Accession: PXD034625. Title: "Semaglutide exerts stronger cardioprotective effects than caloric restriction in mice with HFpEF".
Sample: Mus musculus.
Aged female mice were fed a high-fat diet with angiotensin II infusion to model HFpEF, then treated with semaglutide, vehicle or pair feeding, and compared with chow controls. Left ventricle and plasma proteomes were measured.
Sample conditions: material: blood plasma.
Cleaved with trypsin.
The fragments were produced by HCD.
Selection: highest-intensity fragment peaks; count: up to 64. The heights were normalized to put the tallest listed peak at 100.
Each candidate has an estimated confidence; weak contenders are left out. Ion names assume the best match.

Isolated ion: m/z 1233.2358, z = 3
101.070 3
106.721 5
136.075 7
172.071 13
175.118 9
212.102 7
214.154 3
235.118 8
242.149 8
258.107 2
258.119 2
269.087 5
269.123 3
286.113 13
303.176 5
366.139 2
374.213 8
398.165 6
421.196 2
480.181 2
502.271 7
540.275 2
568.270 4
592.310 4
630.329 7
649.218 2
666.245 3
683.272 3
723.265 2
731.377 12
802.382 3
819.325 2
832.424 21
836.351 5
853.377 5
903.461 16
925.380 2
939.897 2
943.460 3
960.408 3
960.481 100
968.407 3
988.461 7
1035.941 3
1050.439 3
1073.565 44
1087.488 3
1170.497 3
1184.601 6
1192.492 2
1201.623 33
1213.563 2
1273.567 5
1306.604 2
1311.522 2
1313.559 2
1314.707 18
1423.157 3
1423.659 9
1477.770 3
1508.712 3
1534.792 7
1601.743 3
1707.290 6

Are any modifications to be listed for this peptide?
None to report.

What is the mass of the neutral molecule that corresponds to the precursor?
It is 3696.686 Da, since (m/z − 1.00728) × 3 gives that value.

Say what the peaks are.
y1 = 175.118 | y2 = 303.176 | y3 = 374.213 | y4 = 502.271 | y5 = 630.329 | y6 = 731.377 | y7 = 832.424 | y8 = 903.461 | y9 = 960.481 | y10 = 1073.565 | y11 = 1201.623 | y12 = 1314.707 | y13 = 1477.770 | y14 = 1534.792 | y24++ = 1423.157 | b2 = 172.071 | b3 = 286.113 | b7 = 683.272 | b9 = 853.377 | b11 = 1087.488 | b12 = 1273.567 | b21++ = 1192.492 | y9-NH3 = 943.460 | y11-NH3 = 1184.601 | y11-H2O++ = 592.310 | b3-NH3 = 269.087 | b4-NH3 = 366.139 | b5-NH3 = 480.181 | b7-NH3 = 666.245 | b8-NH3 = 723.265 | b9-NH3 = 836.351 | a3 = 258.119 | internal NP = 212.102 | internal LQ-CO = 214.154 | internal PH = 235.118 | internal LQ = 242.149 | internal EQ = 258.107 | internal GNP = 269.123 | internal PNGE = 398.165 | internal PHW = 421.196 | internal PNGEGL = 568.270 | imm Q = 101.070 | imm Y = 136.075 | y24++ isotope = 1423.659

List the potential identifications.
NGNPNGEGLPHWPEYDEQEGYLQIGATTQQAQR, confident, 99%

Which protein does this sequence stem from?
Carboxylesterase 1C (Ces1c, P23953), residues 493 to 525.

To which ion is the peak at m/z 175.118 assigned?
m/z 175.118, ion y1, the last residue (R), charge 1+.

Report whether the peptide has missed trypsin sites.
No site was missed.

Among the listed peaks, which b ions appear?
b2, b3, b7, b9, b11, b12 and b21.